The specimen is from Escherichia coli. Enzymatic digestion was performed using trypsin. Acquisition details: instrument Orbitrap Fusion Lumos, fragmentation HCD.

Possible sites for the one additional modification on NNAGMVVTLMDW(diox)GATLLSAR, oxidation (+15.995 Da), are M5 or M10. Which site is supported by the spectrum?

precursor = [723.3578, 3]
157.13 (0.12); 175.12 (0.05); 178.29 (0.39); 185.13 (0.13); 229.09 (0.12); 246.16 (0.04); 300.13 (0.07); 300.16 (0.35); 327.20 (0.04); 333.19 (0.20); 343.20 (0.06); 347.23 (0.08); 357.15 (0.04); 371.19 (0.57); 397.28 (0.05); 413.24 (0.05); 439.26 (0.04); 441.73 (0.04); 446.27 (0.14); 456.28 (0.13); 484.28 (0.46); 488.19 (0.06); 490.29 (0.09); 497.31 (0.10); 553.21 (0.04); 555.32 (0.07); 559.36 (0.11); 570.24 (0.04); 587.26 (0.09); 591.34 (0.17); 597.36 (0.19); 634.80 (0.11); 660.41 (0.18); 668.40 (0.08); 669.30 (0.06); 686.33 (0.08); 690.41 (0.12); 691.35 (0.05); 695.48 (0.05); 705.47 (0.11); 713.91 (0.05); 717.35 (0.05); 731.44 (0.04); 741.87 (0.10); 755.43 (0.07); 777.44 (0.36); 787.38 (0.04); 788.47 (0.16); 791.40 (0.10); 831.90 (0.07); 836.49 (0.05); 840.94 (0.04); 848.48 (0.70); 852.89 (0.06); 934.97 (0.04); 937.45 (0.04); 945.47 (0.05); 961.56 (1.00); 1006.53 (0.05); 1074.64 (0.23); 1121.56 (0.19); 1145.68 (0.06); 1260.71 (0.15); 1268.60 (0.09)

M10, not M5, is consistent with y11(2+) at 634.80, y13(2+) at 741.87 and y14(2+) at 791.40. With the modification at M10, the peptide reads NNAGMVVTLM(ox)DW(diox)GATLLSAR.

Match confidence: good
Fragment ions: y3 at 333.19, y10 at 1121.56, y6 at 660.41, y8 at 788.47, y4 at 446.27, b2 at 229.09, y11(2+) at 634.80, y5 at 559.36, y13(2+) at 741.87, y14(2+) at 791.40, b6 at 587.26, y11 at 1268.60, b7 at 686.33, b3 at 300.13, b7-17 at 669.30, internal-GATL at 343.20, b5 at 488.19, y12(2+) at 691.35, prec-18(3+) at 717.35, y9 at 1006.53, y1 at 175.12, y15(2+) at 840.94, b6-17 at 570.24, y7 at 731.44, b8 at 787.38, b4 at 357.15, y17(2+) at 934.97, y2 at 246.16